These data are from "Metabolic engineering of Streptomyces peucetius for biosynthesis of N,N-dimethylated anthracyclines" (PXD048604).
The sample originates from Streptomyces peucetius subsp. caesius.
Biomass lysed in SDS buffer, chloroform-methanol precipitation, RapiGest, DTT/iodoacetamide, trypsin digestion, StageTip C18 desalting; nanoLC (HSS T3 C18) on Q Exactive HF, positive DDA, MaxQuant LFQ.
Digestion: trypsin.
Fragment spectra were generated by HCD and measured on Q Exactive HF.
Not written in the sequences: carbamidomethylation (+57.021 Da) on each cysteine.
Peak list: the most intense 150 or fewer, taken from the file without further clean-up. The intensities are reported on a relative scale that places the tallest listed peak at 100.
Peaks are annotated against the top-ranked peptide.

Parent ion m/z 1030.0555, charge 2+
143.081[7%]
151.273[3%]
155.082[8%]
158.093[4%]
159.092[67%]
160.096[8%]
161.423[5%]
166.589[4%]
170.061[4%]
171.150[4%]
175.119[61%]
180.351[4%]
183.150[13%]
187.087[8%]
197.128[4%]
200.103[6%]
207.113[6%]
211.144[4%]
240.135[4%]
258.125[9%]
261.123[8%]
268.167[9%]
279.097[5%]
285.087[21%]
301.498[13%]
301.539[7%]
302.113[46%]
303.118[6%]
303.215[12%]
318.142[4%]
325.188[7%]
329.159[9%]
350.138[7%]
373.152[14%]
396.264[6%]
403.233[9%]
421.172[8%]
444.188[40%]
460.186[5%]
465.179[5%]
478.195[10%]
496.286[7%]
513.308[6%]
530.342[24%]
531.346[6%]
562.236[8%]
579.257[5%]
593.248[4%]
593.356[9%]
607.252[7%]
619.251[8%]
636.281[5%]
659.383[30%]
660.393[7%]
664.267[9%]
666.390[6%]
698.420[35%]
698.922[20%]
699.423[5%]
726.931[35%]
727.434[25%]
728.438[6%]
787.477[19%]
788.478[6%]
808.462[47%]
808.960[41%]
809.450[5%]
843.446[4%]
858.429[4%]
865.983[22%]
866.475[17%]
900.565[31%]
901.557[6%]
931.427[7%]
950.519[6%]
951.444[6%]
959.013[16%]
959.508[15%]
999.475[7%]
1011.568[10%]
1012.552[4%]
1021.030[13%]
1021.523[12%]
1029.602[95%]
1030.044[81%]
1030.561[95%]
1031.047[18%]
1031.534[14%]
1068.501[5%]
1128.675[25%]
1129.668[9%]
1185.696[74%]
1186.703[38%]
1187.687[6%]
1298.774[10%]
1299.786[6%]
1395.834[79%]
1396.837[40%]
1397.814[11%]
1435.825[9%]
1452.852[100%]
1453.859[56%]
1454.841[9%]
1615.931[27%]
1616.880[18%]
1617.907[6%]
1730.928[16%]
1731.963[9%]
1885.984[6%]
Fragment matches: b2+ at 143.081, int(GP) at 155.082, y1-NH3+ at 158.093, imm W at 159.092, imm W M+1 at 160.096, y1+ at 175.119, int(PL-CO) at 183.150, int(PL) at 211.144, int(AW) at 258.125, int(GPL) at 268.167, int(DY) at 279.097, int(WD) at 302.113, int(WD) M+1 at 303.118, y2+ at 303.215, int(YGP) at 318.142, int(GPLG) at 325.188, b3+ at 329.159, int(AWD) at 373.152, b4+ at 444.188, int(WDY) at 465.179, y4-NH3+ at 513.308, y4+ at 530.342, y4+ M+1 at 531.346, a5+ at 579.257, y10++ at 593.356, b5+ at 607.252, a6+ at 636.281, y5+ at 659.383, b6+ at 664.267, y12++ at 698.420, y12++ M+1 at 698.922, y12++ M+2 at 699.423, y13++ at 726.931, y13++ M+1 at 727.434, y6+ at 787.477, y6+ M+1 at 788.478, y14++ at 808.462, y14++ M+1 at 808.960, y15++ at 865.983, y7+ at 900.565, b9+ at 931.427, y16++ at 959.013, y16++ M+1 at 959.508, y9+ at 1128.675, y9+ M+1 at 1129.668, y10+ at 1185.696, y10+ M+1 at 1186.703, y11+ at 1298.774, y11+ M+1 at 1299.786, y12+ at 1395.834, y12+ M+1 at 1396.837, y13-NH3+ at 1435.825, y13+ at 1452.852, y13+ M+1 at 1453.859, y14+ at 1615.931, y15+ at 1730.928
Rank 1: AAWDYGPLGVELKENIKR
Estimated confidence: 99%
Calculated mass: 2058.0898 Da; Backbone bonds with an ion: 14 of 17; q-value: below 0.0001; Organism: Streptomyces peucetius; Precursor neutral mass: 2058.096 Da; Order taken from the database: V10-E11, N15-I16